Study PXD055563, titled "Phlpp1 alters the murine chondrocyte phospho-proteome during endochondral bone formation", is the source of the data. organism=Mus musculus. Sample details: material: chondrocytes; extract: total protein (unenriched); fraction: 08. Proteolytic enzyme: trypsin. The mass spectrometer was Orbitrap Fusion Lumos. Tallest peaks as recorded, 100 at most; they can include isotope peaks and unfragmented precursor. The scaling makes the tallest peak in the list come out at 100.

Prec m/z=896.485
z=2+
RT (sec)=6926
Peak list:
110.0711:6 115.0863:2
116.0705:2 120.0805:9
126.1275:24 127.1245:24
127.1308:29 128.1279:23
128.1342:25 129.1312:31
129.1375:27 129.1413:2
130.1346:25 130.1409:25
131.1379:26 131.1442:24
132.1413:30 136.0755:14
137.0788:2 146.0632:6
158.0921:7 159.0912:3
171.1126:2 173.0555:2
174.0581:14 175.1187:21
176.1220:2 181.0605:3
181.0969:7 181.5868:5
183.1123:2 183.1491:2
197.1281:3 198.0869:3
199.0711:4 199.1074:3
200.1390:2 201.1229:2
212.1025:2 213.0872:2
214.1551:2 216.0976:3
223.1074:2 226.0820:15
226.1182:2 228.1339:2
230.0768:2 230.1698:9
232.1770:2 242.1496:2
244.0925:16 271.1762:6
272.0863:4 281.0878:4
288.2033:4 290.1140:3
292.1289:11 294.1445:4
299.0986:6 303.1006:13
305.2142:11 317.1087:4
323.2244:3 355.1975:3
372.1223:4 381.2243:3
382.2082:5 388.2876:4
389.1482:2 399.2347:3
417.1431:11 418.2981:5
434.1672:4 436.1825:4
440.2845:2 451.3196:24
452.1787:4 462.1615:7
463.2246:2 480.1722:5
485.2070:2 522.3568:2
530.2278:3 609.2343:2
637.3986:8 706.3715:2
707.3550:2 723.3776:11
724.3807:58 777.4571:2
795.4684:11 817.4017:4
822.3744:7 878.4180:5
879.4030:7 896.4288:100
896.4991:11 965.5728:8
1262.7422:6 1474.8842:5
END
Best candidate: [Acetyl]-MENIPTVGLGTWK[TMTpro] [99%]
Modifications: acetylation on the N-terminus and a TMTpro tag on K13
Formula: C75[13C]7H131N17[15N]2O23S
Calculated mass: 1790.9561 Da
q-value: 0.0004
Neutral mass: 1790.955 Da
Identified fragments: 451.3196 = y1, 637.3986 = y2, 795.4684 = y4, 965.5728 = y6, 1262.7422 = y9, 174.0581 = b1, 303.1006 = b2, 417.1431 = b3, 530.2278 = b4, 777.4571 = y4-H2O, 146.0632 = a1, 389.1482 = a3, 228.1339 = internal GLG, 355.1975 = internal PTVG, 159.0912 = imm. W, 305.2142 = whole tag, 126.1275 = tag reporter, 127.1245 = tag reporter, 127.1308 = tag reporter, 128.1279 = tag reporter, 128.1342 = tag reporter, 129.1312 = tag reporter, 129.1375 = tag reporter, 129.1413 = tag reporter, 130.1346 = tag reporter, 130.1409 = tag reporter, 131.1379 = tag reporter, 131.1442 = tag reporter, 132.1413 = tag reporter